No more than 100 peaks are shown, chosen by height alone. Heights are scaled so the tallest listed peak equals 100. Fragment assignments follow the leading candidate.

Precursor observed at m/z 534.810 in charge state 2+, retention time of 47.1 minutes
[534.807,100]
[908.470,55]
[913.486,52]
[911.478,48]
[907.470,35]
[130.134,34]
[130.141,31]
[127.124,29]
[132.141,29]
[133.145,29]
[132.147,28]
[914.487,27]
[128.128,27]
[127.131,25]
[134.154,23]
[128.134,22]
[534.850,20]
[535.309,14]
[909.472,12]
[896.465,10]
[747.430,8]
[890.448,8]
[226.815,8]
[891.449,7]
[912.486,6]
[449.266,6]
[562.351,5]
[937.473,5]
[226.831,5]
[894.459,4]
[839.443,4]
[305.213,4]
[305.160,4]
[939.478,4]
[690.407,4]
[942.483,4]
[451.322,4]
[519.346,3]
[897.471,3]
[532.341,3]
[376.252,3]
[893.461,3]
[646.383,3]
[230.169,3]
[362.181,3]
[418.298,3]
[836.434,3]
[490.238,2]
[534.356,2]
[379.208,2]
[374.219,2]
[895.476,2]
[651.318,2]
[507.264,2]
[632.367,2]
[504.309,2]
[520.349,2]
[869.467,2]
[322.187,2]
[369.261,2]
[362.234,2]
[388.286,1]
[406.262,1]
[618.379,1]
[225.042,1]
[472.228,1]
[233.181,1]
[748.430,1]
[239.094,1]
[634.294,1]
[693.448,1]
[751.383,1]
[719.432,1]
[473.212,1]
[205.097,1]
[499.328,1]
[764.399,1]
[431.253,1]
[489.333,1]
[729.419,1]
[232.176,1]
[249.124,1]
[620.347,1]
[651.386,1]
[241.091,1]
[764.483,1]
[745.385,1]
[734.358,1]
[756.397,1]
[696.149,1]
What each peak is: 322.187 is y2 +FR, 379.208 is y3 +G, 507.264 is y4 +Q, 620.347 is y5 +L, 362.234 is b1 +(tmtpro)-G, 449.266 is b2 +S, 562.351 is b3 +L, 690.407 is b4 +Q, 747.430 is b5 +G, 305.160 is y2-NH3, 362.181 is y3-NH3, 490.238 is y4-NH3, 431.253 is b2-H2O, 729.419 is b5-H2O, 719.432 is a5, 534.807 is prec²⁺, 305.213 is cleaved tag, 127.124 is reporter ion, 127.131 is reporter ion, 128.128 is reporter ion, 128.134 is reporter ion, 130.134 is reporter ion, 130.141 is reporter ion, 132.141 is reporter ion, 132.147 is reporter ion, 133.145 is reporter ion, 134.154 is reporter ion, 535.309 is prec²⁺ M+1, 748.430 is b5 M+1
Sequence: (tmtpro)-GSLQGFR
ID confidence: good, 90%
Other candidates: none
Modified residues: a TMTpro tag on the N-terminus; Bonds covered: 5 of 6; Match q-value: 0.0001; Precursor neutral mass: 1067.605 Da; Order not shown by the fragments: F6-R7

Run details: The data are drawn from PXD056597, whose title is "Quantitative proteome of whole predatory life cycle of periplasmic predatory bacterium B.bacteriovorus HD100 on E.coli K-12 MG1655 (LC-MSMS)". Derived from Bdellovibrio bacteriovorus HD100. Recorded for this sample: strain: HD100 and K-12 MG1655; material: cell pellet; genotype: wild type; medium: Ca/HEPES buffer. The protease here was trypsin. The data come from Orbitrap Fusion Lumos.